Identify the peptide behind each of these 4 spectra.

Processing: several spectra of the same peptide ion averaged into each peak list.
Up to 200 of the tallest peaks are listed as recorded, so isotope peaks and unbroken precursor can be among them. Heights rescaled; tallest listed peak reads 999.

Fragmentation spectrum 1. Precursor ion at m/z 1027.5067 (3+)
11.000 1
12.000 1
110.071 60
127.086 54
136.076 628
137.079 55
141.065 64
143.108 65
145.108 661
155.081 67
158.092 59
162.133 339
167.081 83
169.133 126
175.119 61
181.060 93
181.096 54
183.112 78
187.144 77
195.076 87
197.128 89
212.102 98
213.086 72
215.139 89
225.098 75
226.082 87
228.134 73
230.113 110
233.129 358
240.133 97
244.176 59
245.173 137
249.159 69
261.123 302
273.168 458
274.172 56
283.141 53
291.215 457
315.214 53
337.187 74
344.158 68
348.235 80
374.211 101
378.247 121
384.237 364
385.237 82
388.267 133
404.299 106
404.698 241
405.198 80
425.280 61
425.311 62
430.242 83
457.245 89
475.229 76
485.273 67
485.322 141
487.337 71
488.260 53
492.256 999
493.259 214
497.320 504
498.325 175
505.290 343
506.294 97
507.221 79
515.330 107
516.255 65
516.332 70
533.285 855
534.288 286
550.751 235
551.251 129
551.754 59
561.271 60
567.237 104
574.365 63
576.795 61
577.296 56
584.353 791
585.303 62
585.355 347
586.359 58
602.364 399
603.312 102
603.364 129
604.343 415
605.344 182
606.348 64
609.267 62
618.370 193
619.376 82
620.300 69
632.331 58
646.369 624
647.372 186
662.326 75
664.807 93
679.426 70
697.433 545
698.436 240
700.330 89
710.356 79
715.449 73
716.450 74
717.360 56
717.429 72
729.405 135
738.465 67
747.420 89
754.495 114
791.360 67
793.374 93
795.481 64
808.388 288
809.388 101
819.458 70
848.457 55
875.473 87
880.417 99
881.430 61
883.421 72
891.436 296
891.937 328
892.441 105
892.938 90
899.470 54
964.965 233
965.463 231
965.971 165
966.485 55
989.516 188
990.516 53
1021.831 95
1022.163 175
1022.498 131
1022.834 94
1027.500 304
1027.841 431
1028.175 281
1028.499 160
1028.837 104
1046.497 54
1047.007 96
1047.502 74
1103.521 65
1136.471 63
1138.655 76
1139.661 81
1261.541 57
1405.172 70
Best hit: [iTRAQ4plex]-QPYITQNYFPVGTVVEYEC[Carbamidomethyl]RPGYR (99%)
Cleavages seen: 14 of 23
Fragment annotation:
136.076 imm(Y)
137.079 imm(Y) 13C
145.108 cleaved tag
158.092 y1-17
175.119 y1
245.173 a1
273.168 b1
274.172 b1 13C
344.158 int TQN
374.211 int PYI
404.698 y6^2
405.198 y6^2 13C
457.245 int ITQN
475.229 y4-17
492.256 y4
493.259 y4 13C
505.290 a3
506.294 a3 13C
507.221 int TQNY
516.255 b3-17
533.285 b3
534.288 b3 13C
550.751 y8^2
551.251 y8^2 13C
551.754 y8^2 13C2
603.312 int PYITQ
618.370 a4
619.376 a4 13C
646.369 b4
647.372 b4 13C
664.807 y10^2
717.360 int PYITQN
729.405 b5-18
747.420 b5
791.360 y6-17
793.374 y13^2
808.388 y6
809.388 y6 13C
875.473 b6
891.436 y15^2
891.937 y15^2 13C
892.441 y15^2 13C2
892.938 y15^2 13C3
964.965 y16^2
965.463 y16^2 13C
965.971 y16^2 13C2
966.485 y16^2 13C3
989.516 b7
990.516 b7 13C
1021.831 precursor-17^3
1022.163 precursor-17^3 13C
1022.498 precursor-17^3 13C2
1022.834 precursor-17^3 13C3
1027.500 precursor^3
1027.841 precursor^3 13C
1028.175 precursor^3 13C2
1028.499 precursor^3 13C3
1046.497 y17^2
1047.007 y17^2 13C
1047.502 y17^2 13C2
1103.521 y18^2

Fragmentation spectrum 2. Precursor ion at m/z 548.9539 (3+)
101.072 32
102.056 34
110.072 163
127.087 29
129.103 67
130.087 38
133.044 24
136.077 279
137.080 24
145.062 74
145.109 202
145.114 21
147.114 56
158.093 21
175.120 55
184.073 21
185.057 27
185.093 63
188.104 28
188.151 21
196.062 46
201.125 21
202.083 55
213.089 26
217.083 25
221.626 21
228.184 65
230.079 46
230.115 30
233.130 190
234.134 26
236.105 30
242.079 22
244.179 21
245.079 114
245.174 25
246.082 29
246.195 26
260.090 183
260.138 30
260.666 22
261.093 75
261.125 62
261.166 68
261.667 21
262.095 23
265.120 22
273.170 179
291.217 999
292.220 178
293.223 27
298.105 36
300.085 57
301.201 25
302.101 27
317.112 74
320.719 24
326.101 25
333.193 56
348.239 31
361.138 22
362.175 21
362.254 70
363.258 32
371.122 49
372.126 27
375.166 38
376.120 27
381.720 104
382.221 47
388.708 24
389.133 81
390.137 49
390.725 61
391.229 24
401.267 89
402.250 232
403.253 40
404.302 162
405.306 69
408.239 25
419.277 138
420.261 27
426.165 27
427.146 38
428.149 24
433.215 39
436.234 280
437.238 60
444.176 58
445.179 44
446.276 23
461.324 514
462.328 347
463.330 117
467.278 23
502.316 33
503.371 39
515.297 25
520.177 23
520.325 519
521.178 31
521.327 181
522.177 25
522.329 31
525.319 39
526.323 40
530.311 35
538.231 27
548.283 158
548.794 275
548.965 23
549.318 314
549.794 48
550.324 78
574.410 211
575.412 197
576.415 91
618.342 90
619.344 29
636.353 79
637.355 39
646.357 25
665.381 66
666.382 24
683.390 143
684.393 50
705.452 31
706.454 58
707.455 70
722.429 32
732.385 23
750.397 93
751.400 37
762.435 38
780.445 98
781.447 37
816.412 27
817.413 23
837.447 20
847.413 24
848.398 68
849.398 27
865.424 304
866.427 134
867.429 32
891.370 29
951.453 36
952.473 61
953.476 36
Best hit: [iTRAQ4plex]-QYISNDPYTQK[iTRAQ4plex] (99%)
Cleavages seen: 9 of 10
Fragment annotation:
101.072 imm(Q)
136.077 imm(Y)
137.080 imm(Y) 13C
145.109 cleaved tag
184.073 int SN-18
185.093 int DP-28
201.125 int IS
202.083 int SN
213.089 int DP
230.079 int ND
230.115 int TQ
233.130 int PY-28
234.134 int PY-28 13C
245.174 a1
260.666 y3^2
261.125 int PY
265.120 int YT
273.170 b1
291.217 y1
292.220 y1 13C
293.223 y1 13C2
317.112 int SND
333.193 y4-18^2
362.175 int PYT
381.720 y5-18^2
382.221 y5-18^2 13C
390.725 y5^2
391.229 y5^2 13C
401.267 y2-18
402.250 y2-17
403.253 y2-17 13C
408.239 a2
419.277 y2
436.234 b2
437.238 b2 13C
502.316 y3-18
520.325 y3
521.327 y3 13C
522.329 y3 13C2
548.965 precursor^3
618.342 b4-18
619.344 b4-18 13C
636.353 b4
637.355 b4 13C
665.381 y4-18
666.382 y4-18 13C
683.390 y4
684.393 y4 13C
732.385 b5-18
750.397 b5
751.400 b5 13C
762.435 y5-18
780.445 y5
781.447 y5 13C
847.413 b6-18
848.398 b6-17
849.398 b6-17 13C
865.424 b6
866.427 b6 13C
867.429 b6 13C2

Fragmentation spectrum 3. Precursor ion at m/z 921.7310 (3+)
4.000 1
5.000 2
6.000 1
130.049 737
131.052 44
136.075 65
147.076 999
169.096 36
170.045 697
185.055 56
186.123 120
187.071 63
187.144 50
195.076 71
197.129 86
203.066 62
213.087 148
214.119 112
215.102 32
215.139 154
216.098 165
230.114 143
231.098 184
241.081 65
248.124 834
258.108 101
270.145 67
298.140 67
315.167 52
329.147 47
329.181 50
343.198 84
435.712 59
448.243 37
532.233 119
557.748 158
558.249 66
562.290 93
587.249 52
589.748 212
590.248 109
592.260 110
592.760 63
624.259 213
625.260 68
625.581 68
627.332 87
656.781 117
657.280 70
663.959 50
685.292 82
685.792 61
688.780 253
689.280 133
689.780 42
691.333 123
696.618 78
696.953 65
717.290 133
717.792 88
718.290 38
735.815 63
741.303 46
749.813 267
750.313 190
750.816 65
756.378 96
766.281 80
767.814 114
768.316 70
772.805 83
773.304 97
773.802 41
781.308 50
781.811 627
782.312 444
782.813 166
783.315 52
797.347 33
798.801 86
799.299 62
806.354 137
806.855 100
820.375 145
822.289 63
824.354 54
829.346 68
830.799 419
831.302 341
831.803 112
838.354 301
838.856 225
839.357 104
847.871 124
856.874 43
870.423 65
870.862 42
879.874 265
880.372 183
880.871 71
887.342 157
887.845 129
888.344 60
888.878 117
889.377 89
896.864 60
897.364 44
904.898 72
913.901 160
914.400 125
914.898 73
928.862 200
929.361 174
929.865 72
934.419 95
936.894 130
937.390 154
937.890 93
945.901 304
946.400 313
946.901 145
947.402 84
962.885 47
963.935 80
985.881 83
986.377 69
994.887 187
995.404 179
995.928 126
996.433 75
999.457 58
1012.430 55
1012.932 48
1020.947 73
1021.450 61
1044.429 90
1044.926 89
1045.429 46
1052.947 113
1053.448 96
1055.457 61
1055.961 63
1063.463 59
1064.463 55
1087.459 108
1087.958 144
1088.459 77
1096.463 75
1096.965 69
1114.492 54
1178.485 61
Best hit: [iTRAQ4plex]-M[Oxidation]RNEENEDS[Phospho]EGELTNVDSIITQ (99%)
Cleavages seen: 14 of 21; Protein: Chloroquine resistance transporter (CRT, Q8IBZ9)
Fragment annotation:
130.049 y1-17
131.052 y1-17 13C
147.076 y1
185.055 int DS-18
186.123 int NV-28
187.071 int EG
187.144 int LT-28
197.129 int LT-18
203.066 int DS
214.119 int NV
215.102 int VD
215.139 int LT
216.098 int TN
230.114 y2-18
231.098 y2-17
248.124 y2
315.167 int TNV
329.147 int NVD
329.181 int LTN
343.198 y3-18
448.243 b2
532.233 b7^2
562.290 b3
589.748 b8^2
590.248 b8^2 13C
624.259 b9-98^2
627.332 b4-64
688.780 b10-98^2
689.280 b10-98^2 13C
689.780 b10-98^2 13C2
691.333 b4
717.290 b11-98^2
717.792 b11-98^2 13C
718.290 b11-98^2 13C2
756.378 b5-64
766.281 b11^2
781.811 b12-98^2
782.312 b12-98^2 13C
782.813 b12-98^2 13C2
783.315 b12-98^2 13C3
820.375 b5
822.289 b12-17^2
830.799 b12^2
831.302 b12^2 13C
831.803 b12^2 13C2
838.354 b13-98^2
838.856 b13-98^2 13C
839.357 b13-98^2 13C2
870.423 b6-64
887.342 b13^2
887.845 b13^2 13C
888.344 b13^2 13C2
888.878 b14-98^2
889.377 b14-98^2 13C
928.862 b14-18^2
929.361 b14-18^2 13C
929.865 b14-18^2 13C2
934.419 b6
945.901 b15-98^2
946.400 b15-98^2 13C
946.901 b15-98^2 13C2
947.402 b15-98^2 13C3
985.881 b15-18^2
986.377 b15-18^2 13C
994.887 b15^2
995.404 b15^2 13C
999.457 b7-64
1044.429 b16^2
1044.926 b16^2 13C
1045.429 b16^2 13C2
1052.947 b17-98^2
1053.448 b17-98^2 13C
1063.463 b7
1064.463 b7 13C
1096.463 b18-98^2
1096.965 b18-98^2 13C
1114.492 b8-64
1178.485 b8

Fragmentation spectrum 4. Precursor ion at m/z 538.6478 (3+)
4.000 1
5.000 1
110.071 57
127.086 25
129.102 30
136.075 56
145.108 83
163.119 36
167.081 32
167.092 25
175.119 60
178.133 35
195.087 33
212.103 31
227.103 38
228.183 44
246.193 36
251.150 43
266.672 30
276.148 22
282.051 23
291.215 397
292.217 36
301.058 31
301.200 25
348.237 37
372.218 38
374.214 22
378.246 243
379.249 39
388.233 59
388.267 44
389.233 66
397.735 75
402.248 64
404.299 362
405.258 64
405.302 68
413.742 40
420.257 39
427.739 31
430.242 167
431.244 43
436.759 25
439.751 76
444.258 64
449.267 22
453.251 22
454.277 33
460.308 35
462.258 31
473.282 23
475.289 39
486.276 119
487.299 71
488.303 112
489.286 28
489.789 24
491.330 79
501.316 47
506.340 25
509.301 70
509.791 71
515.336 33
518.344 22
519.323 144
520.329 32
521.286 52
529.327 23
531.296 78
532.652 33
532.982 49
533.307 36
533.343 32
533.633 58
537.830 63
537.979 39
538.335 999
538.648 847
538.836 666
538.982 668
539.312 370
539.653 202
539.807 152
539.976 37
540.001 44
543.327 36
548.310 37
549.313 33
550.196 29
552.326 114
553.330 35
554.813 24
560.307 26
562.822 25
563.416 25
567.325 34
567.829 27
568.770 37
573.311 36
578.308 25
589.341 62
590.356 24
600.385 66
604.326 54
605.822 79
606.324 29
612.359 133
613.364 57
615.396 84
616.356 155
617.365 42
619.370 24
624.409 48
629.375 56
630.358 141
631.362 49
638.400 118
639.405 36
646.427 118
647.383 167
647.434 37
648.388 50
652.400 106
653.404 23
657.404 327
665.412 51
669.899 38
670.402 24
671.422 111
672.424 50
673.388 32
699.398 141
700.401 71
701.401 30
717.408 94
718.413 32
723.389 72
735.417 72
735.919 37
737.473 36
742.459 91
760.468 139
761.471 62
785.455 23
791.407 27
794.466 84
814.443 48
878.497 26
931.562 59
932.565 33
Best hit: [iTRAQ4plex]-MLVQTHLQDLK[iTRAQ4plex] (99%)
Cleavages seen: 10 of 10
Fragment annotation:
110.071 imm(H)
145.108 cleaved tag
276.148 b1
291.215 y1
292.217 y1 13C
372.218 y5-17^2
389.233 b2
404.299 y2
405.302 y2 13C
427.739 b6^2
449.267 y6^2
460.308 a3
488.303 b3
501.316 y3-18
519.323 y3
520.329 y3 13C
532.652 precursor-18^3
532.982 precursor-18^3 13C
533.307 precursor-18^3 13C2
533.633 precursor-18^3 13C3
538.648 precursor^3
538.982 precursor^3 13C
539.312 precursor^3 13C2
539.653 precursor^3 13C3
548.310 b8^2
554.813 y8-18^2
605.822 b9^2
606.324 b9^2 13C
616.356 b4
617.365 b4 13C
629.375 y4-18
630.358 y4-17
631.362 y4-17 13C
647.383 y4
648.388 y4 13C
669.899 y10^2
670.402 y10^2 13C
699.398 b5-18
700.401 b5-18 13C
701.401 b5-18 13C2
717.408 b5
718.413 b5 13C
742.459 y5-18
760.468 y5
761.471 y5 13C

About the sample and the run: Species: Plasmodium falciparum. Note that fragmentation was by HCD.